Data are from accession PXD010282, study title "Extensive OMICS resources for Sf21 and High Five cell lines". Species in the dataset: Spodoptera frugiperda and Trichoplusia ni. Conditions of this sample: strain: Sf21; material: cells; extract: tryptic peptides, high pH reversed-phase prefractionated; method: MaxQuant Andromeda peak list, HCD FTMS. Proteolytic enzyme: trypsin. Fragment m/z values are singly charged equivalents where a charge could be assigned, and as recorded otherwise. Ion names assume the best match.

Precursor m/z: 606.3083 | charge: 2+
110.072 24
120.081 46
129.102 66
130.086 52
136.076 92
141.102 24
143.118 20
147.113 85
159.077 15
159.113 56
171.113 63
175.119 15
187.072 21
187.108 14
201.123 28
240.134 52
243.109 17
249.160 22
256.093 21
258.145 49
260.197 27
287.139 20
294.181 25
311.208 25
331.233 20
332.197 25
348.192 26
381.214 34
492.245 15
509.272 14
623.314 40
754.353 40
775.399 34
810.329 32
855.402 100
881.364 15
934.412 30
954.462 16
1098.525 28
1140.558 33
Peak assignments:
855.402 → y(7)
147.113 → y(1)
129.102 → y(1)-18
171.113 → b(2)
159.113 → int. SV-28
130.086 → y(1)-17
240.134 → b(3)-18
258.145 → b(3)
120.081 → immonium F
754.353 → y(6)
623.314 → y(5)
381.214 → y(3)
201.123 → int. VT
1098.525 → y(10)
294.181 → y(2)
143.118 → a(2)
243.109 → int. NQ
954.462 → y(8)
492.245 → y(4)-17
509.272 → y(4)
187.108 → int. SV
Candidate: LGSVTMNQSFK
ID confidence: 99%
PTMs: none; Molecular formula: C52H86N14O17S; Bond coverage: 10 of 10; Observed mass: 1210.602 Da